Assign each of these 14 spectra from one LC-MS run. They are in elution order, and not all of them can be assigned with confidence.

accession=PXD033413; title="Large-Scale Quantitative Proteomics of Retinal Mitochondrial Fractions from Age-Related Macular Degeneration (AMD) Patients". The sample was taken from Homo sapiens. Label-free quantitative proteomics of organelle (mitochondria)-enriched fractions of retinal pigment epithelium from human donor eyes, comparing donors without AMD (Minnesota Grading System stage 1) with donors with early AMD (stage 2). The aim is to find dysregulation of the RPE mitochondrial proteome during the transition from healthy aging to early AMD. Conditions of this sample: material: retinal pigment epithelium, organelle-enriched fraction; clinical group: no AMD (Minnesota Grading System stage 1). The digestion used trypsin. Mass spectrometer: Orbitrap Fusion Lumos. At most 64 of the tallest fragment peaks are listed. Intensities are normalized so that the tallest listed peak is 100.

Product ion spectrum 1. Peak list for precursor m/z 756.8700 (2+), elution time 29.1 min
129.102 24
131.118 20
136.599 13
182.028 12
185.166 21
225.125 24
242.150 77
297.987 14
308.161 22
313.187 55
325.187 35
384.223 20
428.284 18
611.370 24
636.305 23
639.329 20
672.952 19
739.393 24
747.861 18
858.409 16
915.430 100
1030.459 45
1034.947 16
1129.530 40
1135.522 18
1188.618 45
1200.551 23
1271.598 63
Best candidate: LQAAVDGPMD[-18.0106]KKEE (confidence 0.25); alternatively LQAAVDGPMDKKE[-18.0106]E (confidence 0.05); alternatively LQAAVDGPMDKKEE[-18.0106] (confidence 0.05); alternatively anything else (confidence 0.65)
Labelled peaks (first sequence):
- 225.125: b_2-NH3
- 242.150: b_2
- 313.187: b_3
- 384.223: b_4
- 636.305: y_12^2
- 747.861: precursor-H2O^2
- 858.409: y_7
- 915.430: y_8
- 1030.459: y_9
- 1129.530: y_10
- 1200.551: y_11
- 1271.598: y_12

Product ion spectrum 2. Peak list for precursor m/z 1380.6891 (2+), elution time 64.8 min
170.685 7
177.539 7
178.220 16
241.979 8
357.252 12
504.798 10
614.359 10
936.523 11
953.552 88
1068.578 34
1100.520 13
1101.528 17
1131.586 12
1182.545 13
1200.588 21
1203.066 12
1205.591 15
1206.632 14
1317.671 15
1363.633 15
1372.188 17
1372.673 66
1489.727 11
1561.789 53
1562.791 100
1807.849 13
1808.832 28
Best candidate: SLLSNVEGDNAVPMQHN[+0.9840]NRPTQPLK (confidence 0.90)
Labelled peaks:
- 357.252: y_3
- 936.523: y_8-NH3
- 953.552: y_8
- 1068.578: y_9
- 1100.520: b_11
- 1101.528: b_11 M+1
- 1372.188: precursor-NH3^2
- 1561.789: y_13

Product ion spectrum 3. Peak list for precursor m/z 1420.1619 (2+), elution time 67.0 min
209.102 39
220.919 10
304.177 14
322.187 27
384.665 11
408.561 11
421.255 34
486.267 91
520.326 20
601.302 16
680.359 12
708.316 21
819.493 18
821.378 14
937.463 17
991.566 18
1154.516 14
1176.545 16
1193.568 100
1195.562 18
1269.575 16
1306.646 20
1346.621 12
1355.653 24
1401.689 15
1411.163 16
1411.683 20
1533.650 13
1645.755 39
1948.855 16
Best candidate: HAIVVC[+57.0215]QETDDTYIPLNHMDPNQK as its M+1 isotope (confidence 0.90)
Labelled peaks:
- 209.102: b_2
- 304.177: b_3-H2O
- 322.187: b_3
- 421.255: b_4
- 486.267: y_4
- 520.326: b_5
- 601.302: y_5
- 680.359: b_6
- 708.316: int PLNHMD
- 937.463: b_8
- 1176.545: y_10-NH3
- 1193.568: y_10
- 1306.646: y_11
- 1346.621: b_23^2
- 1411.163: precursor-NH3^2
- 1645.755: b_14

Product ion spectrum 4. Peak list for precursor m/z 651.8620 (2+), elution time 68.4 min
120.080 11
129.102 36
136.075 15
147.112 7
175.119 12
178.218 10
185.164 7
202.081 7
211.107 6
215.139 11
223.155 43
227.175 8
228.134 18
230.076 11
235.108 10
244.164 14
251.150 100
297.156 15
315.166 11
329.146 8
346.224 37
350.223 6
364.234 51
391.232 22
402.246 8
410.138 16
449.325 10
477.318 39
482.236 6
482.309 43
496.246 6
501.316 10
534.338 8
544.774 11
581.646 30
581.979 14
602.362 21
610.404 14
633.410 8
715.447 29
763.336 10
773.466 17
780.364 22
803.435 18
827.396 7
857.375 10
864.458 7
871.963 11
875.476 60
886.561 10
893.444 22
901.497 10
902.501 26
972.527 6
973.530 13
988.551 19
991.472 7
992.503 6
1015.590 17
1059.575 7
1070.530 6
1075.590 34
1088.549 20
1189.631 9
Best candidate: INSLC[+57.0215]LTVVQR (confidence 0.99)
Labelled peaks:
- 175.119: y_1
- 211.107: b_2-NH3
- 228.134: b_2
- 297.156: b_3-H2O
- 315.166: b_3
- 402.246: y_3
- 501.316: y_4
- 602.362: y_5
- 715.447: y_6
- 875.476: y_7
- 988.551: y_8
- 1075.590: y_9
- 1189.631: y_10

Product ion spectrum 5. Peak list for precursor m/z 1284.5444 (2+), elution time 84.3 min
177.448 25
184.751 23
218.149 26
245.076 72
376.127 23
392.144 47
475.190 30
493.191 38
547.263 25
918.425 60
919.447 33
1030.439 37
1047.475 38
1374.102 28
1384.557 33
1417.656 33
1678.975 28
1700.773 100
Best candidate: DEFTNTC[+57.0215]PADQEIEHAYS[+27.9949]DVAK (confidence 0.35); alternatively anything else (confidence 0.65)
Labelled peaks:
- 218.149: y_2
- 245.076: b_2
- 376.127: int NTC[+57.0215]
- 392.144: b_3
- 493.191: b_4
- 918.425: y_8
- 1030.439: y_9-NH3
- 1047.475: y_9
- 1417.656: y_12
- 1700.773: y_15

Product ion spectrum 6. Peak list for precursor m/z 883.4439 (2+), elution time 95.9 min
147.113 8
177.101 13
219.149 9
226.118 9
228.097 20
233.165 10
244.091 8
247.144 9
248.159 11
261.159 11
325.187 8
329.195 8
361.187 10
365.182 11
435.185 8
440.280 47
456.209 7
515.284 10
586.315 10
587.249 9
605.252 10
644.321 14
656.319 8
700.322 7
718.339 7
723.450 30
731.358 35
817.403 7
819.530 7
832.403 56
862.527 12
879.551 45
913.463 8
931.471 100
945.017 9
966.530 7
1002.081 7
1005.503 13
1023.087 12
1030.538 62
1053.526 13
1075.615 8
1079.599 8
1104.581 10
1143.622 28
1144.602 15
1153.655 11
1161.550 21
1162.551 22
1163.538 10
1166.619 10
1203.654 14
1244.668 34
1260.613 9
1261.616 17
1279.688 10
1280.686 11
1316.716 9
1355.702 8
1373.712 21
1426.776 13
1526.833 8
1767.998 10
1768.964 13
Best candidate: STGFETLVVTSED[-18.0106]GITK (confidence 0.80); alternatively anything else (confidence 0.20)
Labelled peaks:
- 147.113: y_1
- 228.097: b_3-H2O
- 248.159: y_2
- 435.185: int TGFE
- 515.284: y_5
- 605.252: b_6-H2O
- 644.321: y_6
- 718.339: b_7-H2O
- 731.358: y_7
- 817.403: b_8-H2O
- 832.403: y_8
- 913.463: y_9-H2O
- 931.471: y_9
- 1030.538: y_10
- 1143.622: y_11
- 1244.668: y_12
- 1355.702: y_13-H2O
- 1373.712: y_13

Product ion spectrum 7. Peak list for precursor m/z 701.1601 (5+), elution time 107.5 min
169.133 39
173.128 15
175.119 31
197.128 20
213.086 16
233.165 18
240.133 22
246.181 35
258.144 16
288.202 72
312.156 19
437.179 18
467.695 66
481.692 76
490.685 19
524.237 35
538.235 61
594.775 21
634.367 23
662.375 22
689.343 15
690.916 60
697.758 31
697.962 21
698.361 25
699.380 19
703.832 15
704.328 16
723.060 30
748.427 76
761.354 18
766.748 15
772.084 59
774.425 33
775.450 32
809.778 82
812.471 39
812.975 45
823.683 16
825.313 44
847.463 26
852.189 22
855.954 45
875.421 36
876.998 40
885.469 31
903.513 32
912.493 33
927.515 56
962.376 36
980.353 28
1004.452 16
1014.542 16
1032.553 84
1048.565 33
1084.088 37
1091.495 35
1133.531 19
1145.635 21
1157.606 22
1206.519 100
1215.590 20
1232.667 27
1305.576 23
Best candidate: PDDHTVC[+57.0215]HLLFANQTEKDILLRPELEELR (confidence 0.99)
Labelled peaks:
- 175.119: y_1
- 213.086: b_2
- 240.133: int EK-H2O
- 258.144: int EK
- 288.202: y_2
- 481.692: b_8^2
- 538.235: b_9^2
- 594.775: b_10^2
- 634.367: y_10^2
- 690.916: y_11^2
- 697.758: precursor-NH3^5
- 697.962: precursor-NH3^5 M+1
- 699.380: y_17^3
- 703.832: b_12^2
- 704.328: b_12^2 M+1
- 723.060: y_18^3
- 748.427: y_12^2
- 772.084: y_19^3
- 809.778: y_20^3
- 812.471: y_13^2
- 812.975: y_13^2 M+1
- 825.313: b_7
- 847.463: y_21^3
- 876.998: y_14^2
- 885.469: y_7
- 927.515: y_15^2
- 962.376: b_8
- 1048.565: y_17^2
- 1084.088: y_18^2
- 1157.606: y_19^2

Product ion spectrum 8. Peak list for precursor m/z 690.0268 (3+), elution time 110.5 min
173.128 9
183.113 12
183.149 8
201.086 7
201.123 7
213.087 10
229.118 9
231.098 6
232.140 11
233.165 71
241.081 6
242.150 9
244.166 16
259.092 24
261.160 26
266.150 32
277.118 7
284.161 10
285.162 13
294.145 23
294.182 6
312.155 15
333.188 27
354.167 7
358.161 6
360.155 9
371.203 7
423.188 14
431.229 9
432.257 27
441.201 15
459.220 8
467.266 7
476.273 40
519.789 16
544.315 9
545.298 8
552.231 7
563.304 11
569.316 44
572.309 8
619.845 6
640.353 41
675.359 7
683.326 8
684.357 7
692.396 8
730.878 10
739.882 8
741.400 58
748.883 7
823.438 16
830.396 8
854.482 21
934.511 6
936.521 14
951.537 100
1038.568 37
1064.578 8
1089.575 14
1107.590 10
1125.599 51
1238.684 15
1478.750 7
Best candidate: LFETVEE[-18.0106]LSSPLTAHVTGR (confidence 0.50); alternatively LFETVE[-18.0106]ELSSPLTAHVTGR (confidence 0.20); alternatively LFET[-18.0106]VEELSSPLTAHVTGR (confidence 0.10); alternatively LFE[-18.0106]TVEELSSPLTAHVTGR (confidence 0.05)
Labelled peaks (first sequence):
- 173.128: int TV-CO
- 183.113: int TV-H2O
- 201.123: int TV
- 213.087: int EE[-18.0106]-CO
- 229.118: int VE
- 231.098: int ET
- 232.140: y_2
- 233.165: a_2
- 241.081: int EE[-18.0106]
- 261.160: b_2
- 277.118: int FE
- 285.162: y_5^2
- 294.145: int E[-18.0106]LS-H2O
- 312.155: int E[-18.0106]LS
- 333.188: y_3
- 354.167: int EE[-18.0106]L
- 371.203: y_7^2
- 432.257: y_4
- 441.201: int TVEE[-18.0106]
- 467.266: y_9-H2O^2
- 476.273: y_9^2
- 519.789: y_10^2
- 563.304: y_11^2
- 569.316: y_5
- 572.309: b_5-H2O
- 619.845: y_12^2
- 640.353: y_6
- 675.359: y_13^2
- 684.357: precursor-NH3^3
- 730.878: y_14-H2O^2
- 739.882: y_14^2
- 741.400: y_7
- 830.396: b_7
- 854.482: y_8
- 934.511: y_9-NH3
- 951.537: y_9
- 1038.568: y_10
- 1107.590: y_11-H2O
- 1125.599: y_11
- 1238.684: y_12
- 1478.750: y_14

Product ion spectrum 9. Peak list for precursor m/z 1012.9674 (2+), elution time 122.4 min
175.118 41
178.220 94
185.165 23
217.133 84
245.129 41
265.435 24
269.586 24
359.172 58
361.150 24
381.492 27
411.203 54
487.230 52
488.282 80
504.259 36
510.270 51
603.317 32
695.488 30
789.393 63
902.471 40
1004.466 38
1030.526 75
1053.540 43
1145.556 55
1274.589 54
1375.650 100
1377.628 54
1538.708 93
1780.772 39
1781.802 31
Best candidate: PFNQYTEDQIWDALER (confidence 0.99)
Labelled peaks:
- 175.118: y_1
- 217.133: a_2
- 245.129: b_2
- 359.172: b_3
- 487.230: b_4
- 488.282: y_4
- 603.317: y_5
- 789.393: y_6
- 902.471: y_7
- 1004.466: precursor-NH3^2
- 1030.526: y_8
- 1145.556: y_9
- 1274.589: y_10
- 1375.650: y_11
- 1538.708: y_12

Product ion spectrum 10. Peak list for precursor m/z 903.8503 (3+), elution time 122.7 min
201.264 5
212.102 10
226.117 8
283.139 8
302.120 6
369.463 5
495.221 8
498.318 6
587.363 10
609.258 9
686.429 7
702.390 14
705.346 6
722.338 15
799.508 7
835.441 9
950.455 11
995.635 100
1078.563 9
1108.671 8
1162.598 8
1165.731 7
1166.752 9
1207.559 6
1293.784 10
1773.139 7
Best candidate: N[+0.9840]ELHNLLDKPQLQGIPVLVLGNKR (confidence 0.75); alternatively NELHN[+0.9840]LLDKPQLQGIPVLVLGNKR (confidence 0.20)
Labelled peaks (first sequence):
- 226.117: int PQ
- 495.221: b_4
- 498.318: y_9^2
- 587.363: y_5
- 609.258: b_5
- 686.429: y_6
- 722.338: b_6
- 799.508: y_7
- 835.441: b_7
- 950.455: b_8
- 995.635: y_9
- 1078.563: b_9
- 1165.731: y_11
- 1293.784: y_12

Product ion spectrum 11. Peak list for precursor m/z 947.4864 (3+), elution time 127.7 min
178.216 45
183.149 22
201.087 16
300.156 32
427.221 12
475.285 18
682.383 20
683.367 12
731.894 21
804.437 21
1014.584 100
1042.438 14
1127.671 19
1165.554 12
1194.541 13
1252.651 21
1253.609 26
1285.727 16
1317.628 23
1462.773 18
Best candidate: EAVIPDHC[+57.0215]IFASNTSALPISEIAAVSK (confidence 0.90)
Labelled peaks:
- 201.087: b_2
- 300.156: b_3
- 427.221: int PISE
- 475.285: y_5
- 804.437: y_8
- 1014.584: y_10
- 1127.671: y_11
- 1253.609: b_11
- 1285.727: y_13

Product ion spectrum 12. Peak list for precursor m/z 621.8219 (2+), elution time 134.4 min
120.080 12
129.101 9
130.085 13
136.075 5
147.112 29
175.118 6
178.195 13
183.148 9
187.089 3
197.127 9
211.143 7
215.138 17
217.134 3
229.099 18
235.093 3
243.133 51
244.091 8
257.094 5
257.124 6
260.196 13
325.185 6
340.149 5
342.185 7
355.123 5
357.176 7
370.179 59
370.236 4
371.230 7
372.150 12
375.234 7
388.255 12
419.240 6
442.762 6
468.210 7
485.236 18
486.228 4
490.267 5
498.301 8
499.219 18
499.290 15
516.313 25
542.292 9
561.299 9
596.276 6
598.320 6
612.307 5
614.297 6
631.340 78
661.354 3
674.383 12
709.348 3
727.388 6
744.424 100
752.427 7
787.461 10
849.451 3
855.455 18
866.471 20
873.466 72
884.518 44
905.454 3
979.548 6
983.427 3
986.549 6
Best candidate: C[+39.9949]LLELDQQIK (confidence 0.75); alternatively anything else (confidence 0.25)
Labelled peaks:
- 129.101: y_1-H2O
- 130.085: y_1-NH3
- 147.112: y_1
- 215.138: int LE-CO
- 229.099: a_2
- 243.133: int LE
- 244.091: int DQ
- 257.094: b_2
- 257.124: int QQ
- 260.196: y_2
- 342.185: a_3
- 357.176: int LDQ
- 370.179: b_3
- 371.230: y_3-NH3
- 372.150: int DQQ
- 388.255: y_3
- 485.236: int LDQQ
- 498.301: y_4-H2O
- 499.219: b_4
- 499.290: y_4-NH3
- 516.313: y_4
- 612.307: b_5
- 631.340: y_5
- 744.424: y_6
- 855.455: y_7-H2O
- 873.466: y_7
- 986.549: y_8

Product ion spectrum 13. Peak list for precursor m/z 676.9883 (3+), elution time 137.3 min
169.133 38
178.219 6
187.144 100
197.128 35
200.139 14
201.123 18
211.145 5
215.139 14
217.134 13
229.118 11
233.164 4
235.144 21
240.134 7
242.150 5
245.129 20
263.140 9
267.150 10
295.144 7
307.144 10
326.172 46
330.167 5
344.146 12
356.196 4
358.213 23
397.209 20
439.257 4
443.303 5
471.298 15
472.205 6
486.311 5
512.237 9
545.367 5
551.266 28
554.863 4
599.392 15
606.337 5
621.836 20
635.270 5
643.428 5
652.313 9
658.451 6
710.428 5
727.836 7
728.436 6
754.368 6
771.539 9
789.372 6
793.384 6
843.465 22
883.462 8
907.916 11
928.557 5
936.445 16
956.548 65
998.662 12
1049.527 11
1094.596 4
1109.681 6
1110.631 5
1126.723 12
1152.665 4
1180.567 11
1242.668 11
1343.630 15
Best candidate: TLDDLQYMIFHTPFC[+57.0215]K (confidence 0.99)
Labelled peaks:
- 187.144: a_2
- 197.128: b_2-H2O
- 215.139: b_2
- 307.144: y_2
- 330.167: b_3
- 344.146: int LDD
- 472.205: int DDLQ
- 551.266: y_4
- 652.313: y_5
- 727.836: y_11-NH3^2
- 789.372: y_6
- 907.916: y_14^2
- 936.445: y_7
- 1049.527: y_8
- 1180.567: y_9
- 1343.630: y_10

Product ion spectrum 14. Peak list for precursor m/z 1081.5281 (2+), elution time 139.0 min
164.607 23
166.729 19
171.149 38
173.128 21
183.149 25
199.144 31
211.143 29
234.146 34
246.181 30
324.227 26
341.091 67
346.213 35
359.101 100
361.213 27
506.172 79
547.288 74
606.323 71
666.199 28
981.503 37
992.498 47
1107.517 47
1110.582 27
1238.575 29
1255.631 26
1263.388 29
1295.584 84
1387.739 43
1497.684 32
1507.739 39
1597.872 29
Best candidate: VVFMGDDTWKDLFPGAFSK as its M+2 isotope (confidence 0.90)
Labelled peaks:
- 171.149: a_2
- 199.144: b_2
- 234.146: y_2
- 346.213: b_3
- 606.323: y_6
- 981.503: y_9